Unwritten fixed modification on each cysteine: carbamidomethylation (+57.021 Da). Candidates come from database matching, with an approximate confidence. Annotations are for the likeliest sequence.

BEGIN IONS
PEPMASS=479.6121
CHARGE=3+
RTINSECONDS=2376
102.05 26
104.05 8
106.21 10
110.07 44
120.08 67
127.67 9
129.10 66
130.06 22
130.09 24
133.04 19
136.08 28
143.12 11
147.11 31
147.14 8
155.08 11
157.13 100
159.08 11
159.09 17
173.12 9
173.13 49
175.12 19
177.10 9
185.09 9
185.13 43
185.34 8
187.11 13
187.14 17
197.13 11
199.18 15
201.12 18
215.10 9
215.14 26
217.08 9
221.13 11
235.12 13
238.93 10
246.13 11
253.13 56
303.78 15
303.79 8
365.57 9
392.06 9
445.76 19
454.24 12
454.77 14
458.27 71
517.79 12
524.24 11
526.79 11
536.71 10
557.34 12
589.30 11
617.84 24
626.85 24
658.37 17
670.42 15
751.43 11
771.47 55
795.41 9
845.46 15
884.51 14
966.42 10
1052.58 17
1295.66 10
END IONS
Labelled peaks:
157.13 → a2
458.27 → y4
771.47 → y7
110.07 → imm H
185.13 → b2
617.84 → y12-H2O²⁺
626.85 → y12²⁺
445.76 → y8-H2O²⁺
175.12 → y1
1052.58 → y10
670.42 → y6
454.77 → y8²⁺
557.34 → y5
517.79 → y10-H2O²⁺
526.79 → y10²⁺
221.13 → y4-NH3²⁺
Assignment: ALSISGHTLVPVSR (confidence 99%)
PTMs: none | Theoretical neutral mass: 1435.8147 Da | Intensity explained: 37% | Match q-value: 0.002 | From protein: Xaa-Pro aminopeptidase 1-like isoform X1 (LOC116296816, A0A6P8I7U4) | Neutral mass: 1435.814 Da | Residues the ladder does not order: A1-L2, S3-I4, S5-G6, P11-S13

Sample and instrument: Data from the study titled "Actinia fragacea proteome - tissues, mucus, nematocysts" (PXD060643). Organism(s): Actinia fragacea. Sample conditions: extract: SDT buffer protein extract, trypsin digest. Peptides were generated by digestion with trypsin. MS/MS on Q Exactive HF, fragmentation by HCD.